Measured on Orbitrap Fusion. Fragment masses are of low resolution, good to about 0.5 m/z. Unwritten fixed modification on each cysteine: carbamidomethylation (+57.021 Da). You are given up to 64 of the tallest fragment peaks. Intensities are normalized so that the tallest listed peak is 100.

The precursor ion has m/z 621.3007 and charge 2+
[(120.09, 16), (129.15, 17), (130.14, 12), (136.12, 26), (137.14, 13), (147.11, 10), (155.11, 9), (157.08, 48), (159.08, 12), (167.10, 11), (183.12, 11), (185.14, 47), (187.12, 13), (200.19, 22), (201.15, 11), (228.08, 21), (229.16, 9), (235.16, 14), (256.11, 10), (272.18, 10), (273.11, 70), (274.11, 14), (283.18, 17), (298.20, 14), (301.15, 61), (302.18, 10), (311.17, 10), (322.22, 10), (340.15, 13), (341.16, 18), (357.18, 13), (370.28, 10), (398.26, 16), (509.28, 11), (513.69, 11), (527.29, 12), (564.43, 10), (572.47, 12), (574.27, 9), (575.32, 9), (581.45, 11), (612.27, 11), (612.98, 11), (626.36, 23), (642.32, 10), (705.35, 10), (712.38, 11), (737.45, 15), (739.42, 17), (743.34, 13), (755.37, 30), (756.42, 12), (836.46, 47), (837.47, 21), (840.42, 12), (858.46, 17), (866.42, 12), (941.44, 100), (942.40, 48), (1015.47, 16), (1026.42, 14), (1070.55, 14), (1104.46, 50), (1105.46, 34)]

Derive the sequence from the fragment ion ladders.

The precursor has m/z 621.3007 and charge 2+, which gives a neutral mass of 1240.587 Da.

The y ions, taken from the C-terminus, build up from water plus a proton (19.018):
y 185.14: +166.12 = an unassigned stretch
y 398.26: +213.12 = tentatively G + R, or N + V, order unknown
y 527.29: +129.03 = E
y 626.36: +99.07 = V
y 755.37: +129.01 = E
y 941.44: +186.07 = W
y 1104.46: +163.02 = Y
Between the last y ion and the whole peptide (MH+): 137.13 = H

That gives HYWEVE(213.12 Da)(166.12 Da); these steps do not settle the rest.

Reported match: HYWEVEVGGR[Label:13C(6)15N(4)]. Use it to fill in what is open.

213.12 = VGG (calculated 213.111)
166.12 = R[Label:13C(6)15N(4)] (calculated 166.109)
Peptide mass: 1240.586 Da (calculated).

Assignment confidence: 99%
Fragment assignments: 185.14 is y1 | 398.26 is y4 | 527.29 is y5 | 626.36 is y6 | 755.37 is y7 | 941.44 is y8 | 1104.46 is y9 | 301.15 is b2 | 167.10 is y1-18 | 509.28 is y5-18 | 283.18 is b2-18 | 273.11 is a2 | 612.27 is p-18^2 | 136.12 is immonium Y | 159.08 is immonium W | 756.42 is y7 isotope | 942.40 is y8 isotope | 1105.46 is y9 isotope